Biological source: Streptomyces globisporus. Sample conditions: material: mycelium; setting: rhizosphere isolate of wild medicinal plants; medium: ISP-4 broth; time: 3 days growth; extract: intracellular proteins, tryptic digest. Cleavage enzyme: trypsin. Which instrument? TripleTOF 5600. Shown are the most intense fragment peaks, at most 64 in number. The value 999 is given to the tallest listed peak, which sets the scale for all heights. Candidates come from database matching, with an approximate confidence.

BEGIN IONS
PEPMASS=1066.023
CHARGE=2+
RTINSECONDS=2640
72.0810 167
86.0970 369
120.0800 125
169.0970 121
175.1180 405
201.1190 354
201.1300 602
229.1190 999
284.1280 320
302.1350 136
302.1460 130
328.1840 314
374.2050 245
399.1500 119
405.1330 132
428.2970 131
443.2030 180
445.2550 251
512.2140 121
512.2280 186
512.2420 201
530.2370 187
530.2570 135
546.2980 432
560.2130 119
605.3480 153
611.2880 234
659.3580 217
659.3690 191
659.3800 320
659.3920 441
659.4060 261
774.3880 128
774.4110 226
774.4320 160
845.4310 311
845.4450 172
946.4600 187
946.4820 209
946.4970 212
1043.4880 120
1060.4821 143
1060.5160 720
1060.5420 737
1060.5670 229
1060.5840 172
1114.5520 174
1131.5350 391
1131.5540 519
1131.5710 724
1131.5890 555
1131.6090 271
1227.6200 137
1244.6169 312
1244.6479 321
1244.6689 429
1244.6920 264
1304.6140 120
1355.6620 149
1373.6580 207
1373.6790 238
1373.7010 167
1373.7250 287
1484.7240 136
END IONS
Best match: DLVDSVEELANTADLTAAQR (99%)
Mods: none; Molecular formula: C88H147N25O36; Explained intensity: 40%; Backbone bonds with an ion: 14 of 19; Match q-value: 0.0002; Species: Streptomyces globisporus
Interpreted peaks:
* 72.0810 = V immonium
* 86.0970 = L/I immonium
* 175.1180 = y1
* 229.1190 = b2
* 302.1350 = int(VDS)
* 328.1840 = b3
* 445.2550 = y4
* 512.2420 = b5-H2O
* 530.2370 = b5
* 546.2980 = y5
* 659.3800 = y6
* 774.4110 = y7
* 845.4450 = y8
* 946.4970 = y9
* 1060.5420 = y10
* 1114.5520 = y11-NH3
* 1131.5710 = y11
* 1227.6200 = y12-NH3
* 1244.6689 = y12
* 1373.7010 = y13
* 1484.7240 = y14-H2O